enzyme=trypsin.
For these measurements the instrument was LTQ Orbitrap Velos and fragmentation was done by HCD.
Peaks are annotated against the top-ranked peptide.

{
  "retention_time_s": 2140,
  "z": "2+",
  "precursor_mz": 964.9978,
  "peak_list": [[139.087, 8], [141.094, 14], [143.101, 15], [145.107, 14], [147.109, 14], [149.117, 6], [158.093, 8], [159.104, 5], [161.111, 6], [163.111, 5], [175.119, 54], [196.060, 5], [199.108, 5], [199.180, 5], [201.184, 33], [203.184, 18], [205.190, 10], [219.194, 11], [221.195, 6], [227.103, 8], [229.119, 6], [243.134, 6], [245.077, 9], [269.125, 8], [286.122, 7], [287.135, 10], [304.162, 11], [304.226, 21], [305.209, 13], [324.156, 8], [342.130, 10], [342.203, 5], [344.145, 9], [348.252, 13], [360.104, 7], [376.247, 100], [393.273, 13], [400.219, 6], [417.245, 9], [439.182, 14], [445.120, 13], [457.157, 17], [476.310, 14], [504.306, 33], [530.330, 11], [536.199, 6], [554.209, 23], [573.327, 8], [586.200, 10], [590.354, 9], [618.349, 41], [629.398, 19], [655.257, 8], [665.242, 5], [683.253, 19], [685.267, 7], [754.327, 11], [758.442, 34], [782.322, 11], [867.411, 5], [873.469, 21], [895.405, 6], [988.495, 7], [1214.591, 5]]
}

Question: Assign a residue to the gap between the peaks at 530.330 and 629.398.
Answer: A residue mass of 99.068, that of valine (V), matches the observed gap of 99.068.

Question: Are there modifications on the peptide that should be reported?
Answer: Yes. Modification entry: an iTRAQ 8-plex tag on the N-terminus.

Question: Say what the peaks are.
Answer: 158.093 y1-NH3+; 175.119 y1+; 199.108 internal PE-CO; 227.103 internal PE; 229.119 internal EV; 243.134 internal IE; 245.077 internal ED; 287.135 y2-NH3+; 304.162 y2+; 305.209 tag ion; 324.156 internal PPE; 342.130 internal PED; 342.203 internal EVL; 344.145 internal DEV; 348.252 a1+; 360.104 internal EDD; 376.247 b1+; 400.219 y3-NH3+; 417.245 y3+; 439.182 internal PPED; 457.157 internal PEDD; 476.310 a2+; 504.306 b2+; 530.330 y4+; 554.209 internal PPEDD; 586.200 internal PEDDE; 590.354 a3+; 618.349 b3+; 629.398 y5+; 683.253 internal PPEDDE; 685.267 internal PEDDEV; 758.442 y6+; 873.469 y7+; 988.495 y8+; 1214.591 y10+

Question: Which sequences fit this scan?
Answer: [iTRAQ8plex]-AQNPPEDDEVLIER
Match confidence: 99%

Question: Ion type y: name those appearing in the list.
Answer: y1, y2, y3, y4, y5, y6, y7, y8 and y10.